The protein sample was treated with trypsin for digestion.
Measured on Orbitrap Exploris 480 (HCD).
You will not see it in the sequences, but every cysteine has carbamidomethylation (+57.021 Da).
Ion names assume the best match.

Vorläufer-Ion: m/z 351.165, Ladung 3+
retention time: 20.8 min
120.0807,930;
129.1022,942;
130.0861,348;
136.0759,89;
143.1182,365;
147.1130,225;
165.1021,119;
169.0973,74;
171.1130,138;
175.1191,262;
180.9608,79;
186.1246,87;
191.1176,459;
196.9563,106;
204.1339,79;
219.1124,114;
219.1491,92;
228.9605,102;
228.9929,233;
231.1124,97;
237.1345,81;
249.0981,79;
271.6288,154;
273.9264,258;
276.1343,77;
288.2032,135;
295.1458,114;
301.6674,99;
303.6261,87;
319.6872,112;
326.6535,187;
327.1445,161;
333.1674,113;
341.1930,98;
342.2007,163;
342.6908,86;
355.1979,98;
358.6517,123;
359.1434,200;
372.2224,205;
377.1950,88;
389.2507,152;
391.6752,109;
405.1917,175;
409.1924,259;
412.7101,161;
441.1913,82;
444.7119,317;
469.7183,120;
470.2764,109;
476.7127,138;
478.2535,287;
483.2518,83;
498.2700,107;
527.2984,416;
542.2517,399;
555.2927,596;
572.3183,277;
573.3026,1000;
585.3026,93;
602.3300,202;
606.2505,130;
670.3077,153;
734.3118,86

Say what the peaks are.
120.0807 [imm F], 143.1182 [a2], 171.1130 [b2], 175.1191 [y1], 271.6288 [y4-CH4SO++], 303.6261 [y4++], 359.1434 [y5-NH3++], 405.1917 [y3-CH4SO], 409.1924 [y6-CH4SO++], 441.1913 [y6++], 444.7119 [y7-CH4SO++], 476.7127 [y7++], 542.2517 [y4-CH4SO], 606.2505 [y4], 670.3077 [y5-CH4SO], 734.3118 [y5]

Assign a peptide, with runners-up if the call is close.
VAFQHM[+15.9949]M[+15.9949]R [very high]

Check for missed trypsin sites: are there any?
Missed sites: 0.

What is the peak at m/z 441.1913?
The ion y6++ gives the peak at m/z 441.1913; it corresponds to the last 6 residues (FQHMMR), charge 2+.